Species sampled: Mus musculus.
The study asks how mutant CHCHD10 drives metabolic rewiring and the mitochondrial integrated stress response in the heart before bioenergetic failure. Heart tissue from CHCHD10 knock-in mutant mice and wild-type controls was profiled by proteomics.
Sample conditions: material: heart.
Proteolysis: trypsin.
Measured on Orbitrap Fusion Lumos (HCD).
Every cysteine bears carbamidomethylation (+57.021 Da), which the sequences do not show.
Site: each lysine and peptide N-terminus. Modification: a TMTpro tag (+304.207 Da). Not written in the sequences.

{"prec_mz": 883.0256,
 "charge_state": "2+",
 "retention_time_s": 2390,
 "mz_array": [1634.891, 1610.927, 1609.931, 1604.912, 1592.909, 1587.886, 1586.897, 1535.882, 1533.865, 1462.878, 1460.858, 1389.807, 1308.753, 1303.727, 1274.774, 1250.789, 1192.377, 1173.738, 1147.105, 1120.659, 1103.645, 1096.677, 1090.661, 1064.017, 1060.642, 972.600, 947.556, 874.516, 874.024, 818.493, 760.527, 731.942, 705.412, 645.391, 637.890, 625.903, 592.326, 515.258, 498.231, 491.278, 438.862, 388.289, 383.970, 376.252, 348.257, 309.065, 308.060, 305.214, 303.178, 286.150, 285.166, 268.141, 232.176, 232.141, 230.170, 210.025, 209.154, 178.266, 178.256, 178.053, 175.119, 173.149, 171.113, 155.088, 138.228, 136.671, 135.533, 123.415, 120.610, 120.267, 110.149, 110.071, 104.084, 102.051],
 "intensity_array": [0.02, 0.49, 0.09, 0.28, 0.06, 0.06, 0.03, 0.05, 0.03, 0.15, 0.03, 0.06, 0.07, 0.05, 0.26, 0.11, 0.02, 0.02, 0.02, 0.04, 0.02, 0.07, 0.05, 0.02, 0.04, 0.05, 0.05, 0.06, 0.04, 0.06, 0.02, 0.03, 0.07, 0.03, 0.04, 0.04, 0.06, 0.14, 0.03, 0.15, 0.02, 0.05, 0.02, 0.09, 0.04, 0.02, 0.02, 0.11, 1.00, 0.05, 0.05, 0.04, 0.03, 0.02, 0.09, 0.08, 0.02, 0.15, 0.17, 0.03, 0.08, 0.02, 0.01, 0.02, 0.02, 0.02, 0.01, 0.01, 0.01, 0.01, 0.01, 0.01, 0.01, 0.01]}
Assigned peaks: y1 +R 175.12 | y2 +Q 303.18 | y4 +PD 515.26 | y5 +K 947.56 | y6 +L 1060.64 | y7 +L 1173.74 | y8 +T 1274.77 | y8++ 637.89 | y9 +D 1389.81 | b1 +A 376.25 | b2 +D 491.28 | b3 +T 592.33 | b4 +L 705.41 | b5 +L 818.49 | b6 +K 1250.79 | b6++ 625.90 | b8 +PD 1462.88 | b8++ 731.94 | y2-H2O 285.17 | y2-NH3 286.15 | y4-NH3 498.23 | a1 348.26 | precursor-H2O++ 874.02 | precursor-NH3++ 874.52 | internal KPD 645.39 | internal TLLK 760.53 | whole tag 305.21
Candidate peptides:
- ADTLLKPDQR | 0.99
Modifications: only the fixed ones | Formula: C65[13C]14H135N17[15N]4O23 | Precursor mass error: -1.4 ppm | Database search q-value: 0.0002 | Order not fixed by the main ion series: P7-D8